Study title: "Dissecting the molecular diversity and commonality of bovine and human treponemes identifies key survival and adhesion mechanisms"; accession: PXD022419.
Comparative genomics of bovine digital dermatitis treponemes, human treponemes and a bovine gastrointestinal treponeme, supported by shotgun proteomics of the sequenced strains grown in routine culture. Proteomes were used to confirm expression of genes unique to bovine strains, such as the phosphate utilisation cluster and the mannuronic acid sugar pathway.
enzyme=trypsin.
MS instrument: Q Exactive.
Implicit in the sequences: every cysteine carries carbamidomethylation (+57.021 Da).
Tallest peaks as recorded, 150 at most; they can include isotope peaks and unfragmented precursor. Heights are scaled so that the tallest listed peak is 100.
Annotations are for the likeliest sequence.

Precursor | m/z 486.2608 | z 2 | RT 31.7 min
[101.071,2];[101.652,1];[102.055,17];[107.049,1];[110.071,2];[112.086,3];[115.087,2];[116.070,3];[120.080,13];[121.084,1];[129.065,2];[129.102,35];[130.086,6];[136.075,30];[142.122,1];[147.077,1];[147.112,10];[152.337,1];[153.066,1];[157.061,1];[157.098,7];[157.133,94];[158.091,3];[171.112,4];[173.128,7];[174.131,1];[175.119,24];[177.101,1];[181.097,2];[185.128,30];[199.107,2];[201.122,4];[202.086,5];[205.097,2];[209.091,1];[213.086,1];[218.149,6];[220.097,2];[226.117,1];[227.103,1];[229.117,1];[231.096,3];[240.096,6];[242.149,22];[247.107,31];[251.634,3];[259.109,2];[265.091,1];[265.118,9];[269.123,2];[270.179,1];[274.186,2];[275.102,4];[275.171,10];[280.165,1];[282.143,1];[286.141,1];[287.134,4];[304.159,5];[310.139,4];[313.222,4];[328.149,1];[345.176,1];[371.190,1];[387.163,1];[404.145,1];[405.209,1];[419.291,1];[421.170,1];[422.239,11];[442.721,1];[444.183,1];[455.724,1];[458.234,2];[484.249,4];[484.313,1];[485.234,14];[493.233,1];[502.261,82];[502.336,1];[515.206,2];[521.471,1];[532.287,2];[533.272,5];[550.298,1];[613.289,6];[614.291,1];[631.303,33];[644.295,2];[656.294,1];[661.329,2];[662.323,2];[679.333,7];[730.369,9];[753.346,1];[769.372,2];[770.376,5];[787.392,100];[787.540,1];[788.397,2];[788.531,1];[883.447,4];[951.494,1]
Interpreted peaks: 175.119 = y1; 304.159 = y2; 405.209 = y3; 502.261 = y4; 251.634 = y4++; 631.303 = y5; 730.369 = y6; 787.392 = y7; 185.128 = b2; 242.149 = b3; 158.091 = y1-NH3; 287.134 = y2-NH3; 484.249 = y4-H2O; 613.289 = y5-H2O; 883.447 = y8-NH3; 157.133 = a2; 129.102 = internal-GV-CO; 157.098 = internal-GV; 171.112 = internal-LG; 181.097 = internal-PT-H2O; 199.107 = internal-PT; 201.122 = internal-VE-CO; 209.091 = internal-EP-H2O; 213.086 = internal-TE-H2O; 227.103 = internal-EP; 229.117 = internal-VE; 231.096 = internal-TE; 270.179 = internal-LGV; 286.141 = internal-GVE; 310.139 = internal-EPT-H2O; 328.149 = internal-EPT; 102.055 = E immonium; 112.086 = R-NH3 immonium; 614.291 = y5-H2O 13C; 788.397 = y7 13C
Candidate sequences:
1) ALGVEPTER	0.99
PTMs: none; Molecular formula: C41H70N12O15; Precursor mass error: -1.3 ppm; Intensity explained: 68%; Cleavages seen: 7 of 8; Source protein: Microcystin LR degradation protein MlrC (HMPREF9195_01394, A0AA87NPS9); Observed mass: 970.507 Da